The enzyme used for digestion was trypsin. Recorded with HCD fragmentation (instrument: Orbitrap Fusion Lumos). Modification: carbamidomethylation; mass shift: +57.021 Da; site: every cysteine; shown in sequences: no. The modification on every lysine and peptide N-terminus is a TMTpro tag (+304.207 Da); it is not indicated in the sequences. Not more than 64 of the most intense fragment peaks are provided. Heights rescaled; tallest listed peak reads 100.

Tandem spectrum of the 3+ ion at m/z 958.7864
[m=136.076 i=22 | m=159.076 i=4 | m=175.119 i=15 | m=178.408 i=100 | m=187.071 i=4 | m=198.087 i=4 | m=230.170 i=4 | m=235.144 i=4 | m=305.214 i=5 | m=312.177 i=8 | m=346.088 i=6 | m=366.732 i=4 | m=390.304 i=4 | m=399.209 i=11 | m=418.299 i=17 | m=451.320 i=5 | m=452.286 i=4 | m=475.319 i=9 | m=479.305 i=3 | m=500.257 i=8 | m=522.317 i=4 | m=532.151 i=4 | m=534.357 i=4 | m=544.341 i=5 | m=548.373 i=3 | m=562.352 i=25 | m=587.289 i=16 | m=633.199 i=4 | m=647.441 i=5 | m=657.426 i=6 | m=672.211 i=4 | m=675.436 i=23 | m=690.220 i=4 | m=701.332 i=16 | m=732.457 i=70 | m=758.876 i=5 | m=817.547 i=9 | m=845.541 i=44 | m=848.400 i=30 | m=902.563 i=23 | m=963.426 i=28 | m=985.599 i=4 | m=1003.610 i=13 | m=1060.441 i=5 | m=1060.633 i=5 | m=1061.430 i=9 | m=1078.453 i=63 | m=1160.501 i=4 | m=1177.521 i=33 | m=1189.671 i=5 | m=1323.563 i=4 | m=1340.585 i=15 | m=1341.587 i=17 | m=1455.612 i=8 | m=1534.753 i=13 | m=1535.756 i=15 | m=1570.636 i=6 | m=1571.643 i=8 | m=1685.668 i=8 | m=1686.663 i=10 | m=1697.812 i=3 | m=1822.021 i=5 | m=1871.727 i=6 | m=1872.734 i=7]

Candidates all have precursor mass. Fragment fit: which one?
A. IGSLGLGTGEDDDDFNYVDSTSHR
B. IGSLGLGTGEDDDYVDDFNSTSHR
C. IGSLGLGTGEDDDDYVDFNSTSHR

Answer: B

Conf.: 99%
Ions assigned: {"175.119": "y1", "312.177": "y2", "399.209": "y3", "500.257": "y4", "587.289": "y5", "701.332": "y6", "848.400": "y7", "963.426": "y8", "1078.453": "y9", "1177.521": "y10", "1340.585": "y11", "1455.612": "y12", "1570.636": "y13", "1685.668": "y14", "1871.727": "y16", "418.299": "b1", "475.319": "b2", "562.352": "b3", "675.436": "b4", "732.457": "b5", "845.541": "b6", "902.563": "b7", "1003.610": "b8", "1060.633": "b9", "1189.671": "b10", "1534.753": "b13", "1697.812": "b14", "1060.441": "y9-H2O", "1061.430": "y9-NH3", "1160.501": "y10-NH3", "1323.563": "y11-NH3", "544.341": "b3-H2O", "657.426": "b4-H2O", "985.599": "b8-H2O", "390.304": "a1", "534.357": "a3", "647.441": "a4", "817.547": "a6", "159.076": "int(GT)", "187.071": "int(GE)", "346.088": "int(DDD)", "136.076": "imm Y", "305.214": "tag ion", "1341.587": "y11 13C", "1535.756": "b13 13C", "1571.643": "y13 13C", "1686.663": "y14 13C", "1872.734": "y16 13C"}